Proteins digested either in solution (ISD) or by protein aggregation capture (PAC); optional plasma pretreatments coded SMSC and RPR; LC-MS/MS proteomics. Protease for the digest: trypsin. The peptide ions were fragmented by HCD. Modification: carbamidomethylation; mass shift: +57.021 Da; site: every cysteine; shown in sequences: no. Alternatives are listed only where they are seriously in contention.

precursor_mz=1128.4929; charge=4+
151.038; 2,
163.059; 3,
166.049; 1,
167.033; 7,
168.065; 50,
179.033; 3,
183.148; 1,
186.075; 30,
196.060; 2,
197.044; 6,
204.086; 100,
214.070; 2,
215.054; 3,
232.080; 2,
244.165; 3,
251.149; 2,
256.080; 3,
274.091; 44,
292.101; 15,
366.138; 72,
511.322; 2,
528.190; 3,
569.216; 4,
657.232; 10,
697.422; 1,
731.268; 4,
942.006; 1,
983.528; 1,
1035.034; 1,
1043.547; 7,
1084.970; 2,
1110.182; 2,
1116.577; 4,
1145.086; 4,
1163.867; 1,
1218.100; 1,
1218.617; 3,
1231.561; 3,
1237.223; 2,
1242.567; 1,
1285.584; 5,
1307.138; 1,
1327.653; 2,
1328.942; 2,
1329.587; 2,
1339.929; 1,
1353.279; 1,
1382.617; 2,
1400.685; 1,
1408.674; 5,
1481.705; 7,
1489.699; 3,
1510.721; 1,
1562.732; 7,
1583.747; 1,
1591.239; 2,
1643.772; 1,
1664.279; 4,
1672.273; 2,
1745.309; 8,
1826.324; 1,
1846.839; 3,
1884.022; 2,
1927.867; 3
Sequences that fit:
1. LHINHNN[Glycan:HexNAc6Hex6Fuc1NeuAc1]LTESVGPLPK, probability 0.90
PTMs: an N-glycan of composition HexNAc6Hex6Fuc1NeuAc1 on N7
Calculated monoisotopic mass: 4509.9526 Da
Precursor mass error: -2.2 ppm
Explained intensity: 73%
Bond coverage: 4 of 16
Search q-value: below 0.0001
Neutral mass: 4509.942 Da
Residues whose order the peaks leave open: L1-H2, I3-E10, S11-V12, G13-L15, P16-K17
Peaks accounted for: 168.065 [ox HexNAc-2H2O] | 186.075 [ox HexNAc-H2O] | 204.086 [ox HexNAc] | 244.165 [y2] | 251.149 [b2] | 274.091 [ox NeuAc-H2O] | 292.101 [ox NeuAc] | 366.138 [ox HexHexNAc] | 511.322 [y5] | 528.190 [ox Hex2HexNAc] | 657.232 [ox HexHexNAcNeuAc] | 697.422 [y7] | 942.006 [Y0^2] | 1043.547 [Y1^2] | 1116.577 [Y1+Fuc^2] | 1145.086 [Y2^2] | 1218.100 [Y2+Fuc^2] | 1307.138 [Y4^2]